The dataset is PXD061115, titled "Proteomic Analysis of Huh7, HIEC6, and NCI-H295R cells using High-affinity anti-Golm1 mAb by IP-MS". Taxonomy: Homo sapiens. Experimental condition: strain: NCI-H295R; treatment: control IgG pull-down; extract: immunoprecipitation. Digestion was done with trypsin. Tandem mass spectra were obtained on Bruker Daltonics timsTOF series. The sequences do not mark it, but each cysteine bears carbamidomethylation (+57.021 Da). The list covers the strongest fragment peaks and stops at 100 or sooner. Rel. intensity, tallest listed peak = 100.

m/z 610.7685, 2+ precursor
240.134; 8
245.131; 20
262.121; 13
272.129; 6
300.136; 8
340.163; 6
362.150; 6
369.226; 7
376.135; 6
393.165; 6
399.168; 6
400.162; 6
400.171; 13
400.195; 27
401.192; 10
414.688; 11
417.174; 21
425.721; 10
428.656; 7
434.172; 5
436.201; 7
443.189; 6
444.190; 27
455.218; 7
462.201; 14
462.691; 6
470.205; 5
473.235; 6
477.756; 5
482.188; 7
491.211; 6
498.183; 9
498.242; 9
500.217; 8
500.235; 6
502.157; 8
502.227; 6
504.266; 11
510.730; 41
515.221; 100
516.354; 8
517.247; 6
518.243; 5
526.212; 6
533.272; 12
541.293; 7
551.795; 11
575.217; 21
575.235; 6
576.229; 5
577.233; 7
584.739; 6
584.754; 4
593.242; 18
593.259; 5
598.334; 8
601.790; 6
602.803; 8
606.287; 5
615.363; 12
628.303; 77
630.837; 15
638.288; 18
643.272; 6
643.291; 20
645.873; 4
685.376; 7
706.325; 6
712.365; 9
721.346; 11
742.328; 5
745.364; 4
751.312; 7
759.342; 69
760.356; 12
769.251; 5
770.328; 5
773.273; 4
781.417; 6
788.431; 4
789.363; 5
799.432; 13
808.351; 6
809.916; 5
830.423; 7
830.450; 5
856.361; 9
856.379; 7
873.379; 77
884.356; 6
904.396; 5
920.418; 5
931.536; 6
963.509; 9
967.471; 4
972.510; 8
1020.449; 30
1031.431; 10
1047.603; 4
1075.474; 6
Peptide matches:
1. EAFNMIDQN(-17.03)R | toss-up
2. EAFNMIDQ(-17.03)NR | long shot
The doubt is over which residue is modified.
Interpreted peaks (first sequence): 400.195 (y3) | 515.221 (y4) | 628.303 (y5) | 759.342 (y6) | 873.379 (y7) | 1020.449 (y8) | 510.730 (y8++) | 462.201 (b4) | 593.242 (b5) | 706.325 (b6) | 742.328 (y6-NH3) | 856.361 (y7-NH3) | 502.227 (y8-NH3++) | 444.190 (b4-H2O) | 575.235 (b5-H2O) | 245.131 (int(MI))